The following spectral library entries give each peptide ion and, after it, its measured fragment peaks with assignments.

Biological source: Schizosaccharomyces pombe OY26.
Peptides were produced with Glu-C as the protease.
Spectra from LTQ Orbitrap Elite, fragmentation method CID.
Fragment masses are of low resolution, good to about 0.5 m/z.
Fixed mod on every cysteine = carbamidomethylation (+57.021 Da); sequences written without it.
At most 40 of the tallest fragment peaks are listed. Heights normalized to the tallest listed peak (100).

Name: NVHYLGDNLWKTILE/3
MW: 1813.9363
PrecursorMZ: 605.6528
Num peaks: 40
261.11 10 y2
395.26 6 y6^2
396.14 4
434.53 3
451.97 4 y7^2
456.31 6
457.29 8 b8^2
482.17 4
491.24 10
496.60 5
499.79 13 y8-18^2
500.46 4
505.14 10 b9-18^2 or b9-17^2
505.90 7
513.95 30 b9^2
550.84 6
642.37 4 y11-18^2
712.49 12 b12-18^2
713.48 4
720.37 6
721.52 21 b12^2
755.74 6
756.54 3
760.65 4
764.16 12
769.15 41 b13-18^2
770.16 7
778.39 34 b13^2
789.45 50 y6
790.47 21 y6+i
791.50 7
799.43 7 b7
825.28 5
826.10 20
834.82 100 b14^2
913.37 13 b8
914.41 6 b8+i
1026.46 10 b9
1027.67 5
1212.64 4 b10
Match confidence: very strong, 99%